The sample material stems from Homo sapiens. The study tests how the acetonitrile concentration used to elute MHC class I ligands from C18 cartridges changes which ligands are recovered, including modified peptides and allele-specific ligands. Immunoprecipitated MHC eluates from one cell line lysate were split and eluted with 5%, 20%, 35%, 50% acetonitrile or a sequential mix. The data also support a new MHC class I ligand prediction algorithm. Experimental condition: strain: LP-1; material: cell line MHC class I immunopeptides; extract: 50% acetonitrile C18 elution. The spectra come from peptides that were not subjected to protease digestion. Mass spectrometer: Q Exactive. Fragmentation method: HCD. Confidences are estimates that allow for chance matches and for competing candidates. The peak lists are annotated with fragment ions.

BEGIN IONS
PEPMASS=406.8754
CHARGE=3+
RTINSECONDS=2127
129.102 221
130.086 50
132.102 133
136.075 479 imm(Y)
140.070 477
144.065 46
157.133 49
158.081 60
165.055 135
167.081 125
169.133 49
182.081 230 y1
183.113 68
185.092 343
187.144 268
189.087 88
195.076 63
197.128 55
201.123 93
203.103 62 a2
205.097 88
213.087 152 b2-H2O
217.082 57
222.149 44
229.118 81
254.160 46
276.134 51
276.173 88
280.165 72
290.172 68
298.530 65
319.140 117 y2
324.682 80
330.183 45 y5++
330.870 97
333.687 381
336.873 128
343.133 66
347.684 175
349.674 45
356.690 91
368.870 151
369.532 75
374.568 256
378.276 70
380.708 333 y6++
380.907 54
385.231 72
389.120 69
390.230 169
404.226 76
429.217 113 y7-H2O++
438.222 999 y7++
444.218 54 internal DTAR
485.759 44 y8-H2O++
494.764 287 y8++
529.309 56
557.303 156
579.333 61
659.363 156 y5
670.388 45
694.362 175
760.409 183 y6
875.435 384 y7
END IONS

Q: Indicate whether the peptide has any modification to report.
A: Negative.

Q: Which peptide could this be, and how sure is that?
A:
1. ETIDTARLHY [near certain]

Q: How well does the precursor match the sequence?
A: The error is +0.3 ppm, given a calculated m/z of 406.8753.

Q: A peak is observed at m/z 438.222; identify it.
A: m/z 438.222 is assigned as y7++, that is, the last 7 residues (DTARLHY), charge 2+.

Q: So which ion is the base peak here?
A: m/z 438.222: y7++, the last 7 residues (DTARLHY), charge 2+.